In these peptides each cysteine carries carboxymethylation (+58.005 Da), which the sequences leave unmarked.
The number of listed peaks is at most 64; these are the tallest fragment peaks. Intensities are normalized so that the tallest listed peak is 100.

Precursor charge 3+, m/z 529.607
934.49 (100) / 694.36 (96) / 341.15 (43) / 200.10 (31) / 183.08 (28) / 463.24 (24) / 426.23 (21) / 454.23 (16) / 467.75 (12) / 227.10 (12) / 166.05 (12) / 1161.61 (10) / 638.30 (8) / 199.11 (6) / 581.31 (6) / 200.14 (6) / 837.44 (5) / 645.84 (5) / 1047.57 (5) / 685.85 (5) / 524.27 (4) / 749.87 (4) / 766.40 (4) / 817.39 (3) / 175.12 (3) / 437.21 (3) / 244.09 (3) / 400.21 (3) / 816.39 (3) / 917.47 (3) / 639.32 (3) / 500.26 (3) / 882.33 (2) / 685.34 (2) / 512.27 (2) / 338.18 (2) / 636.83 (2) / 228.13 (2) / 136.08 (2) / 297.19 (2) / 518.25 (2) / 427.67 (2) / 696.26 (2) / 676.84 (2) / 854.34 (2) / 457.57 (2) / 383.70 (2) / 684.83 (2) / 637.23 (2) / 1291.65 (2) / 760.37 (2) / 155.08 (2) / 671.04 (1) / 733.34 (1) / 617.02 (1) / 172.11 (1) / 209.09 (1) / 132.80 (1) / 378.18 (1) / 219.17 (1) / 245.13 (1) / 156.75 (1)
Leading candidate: AQPENIPAKNWYR, probability 99%
PTMs: none
Calculated monoisotopic mass: 1585.8001 Da
Cleavages seen: 10 of 12
Fragment ions: 175.12 is y1+ +R, 338.18 is y2+ +Y, 638.30 is y4+ +NW, 766.40 is y5+ +K, 383.70 is y5++, 837.44 is y6+ +A, 934.49 is y7+ +P, 467.75 is y7++, 1047.57 is y8+ +I, 1161.61 is y9+ +N, 581.31 is y9++, 645.84 is y10++ +E, 694.36 is y11++ +P, 463.24 is y11+++, 200.10 is b2+ +AQ, 917.47 is y7-NH3+, 636.83 is y10-H2O++, 685.85 is y11-NH3++, 749.87 is y12-NH3++, 183.08 is b2-NH3+, 172.11 is a2+, 199.11 is internal PE-CO, 200.14 is internal AK, 209.09 is internal PE-H2O, 227.10 is internal PE, 228.13 is internal NI, 244.09 is internal EN, 297.19 is internal PAK, 341.15 is internal PEN, 454.23 is internal PENI, 500.26 is internal AKNW, 136.08 is imm(Y)

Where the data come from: Sample origin: Homo sapiens. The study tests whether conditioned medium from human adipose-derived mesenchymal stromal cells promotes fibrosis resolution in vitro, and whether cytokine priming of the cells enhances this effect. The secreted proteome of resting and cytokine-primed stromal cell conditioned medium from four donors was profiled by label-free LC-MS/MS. Sample details: strain: adipose-derived mesenchymal stromal cells; material: conditioned medium; treatment: none (resting); extract: proteins retained on 3 kDa filter. The proteins were cleaved with trypsin. The peptides were measured on Orbitrap Fusion.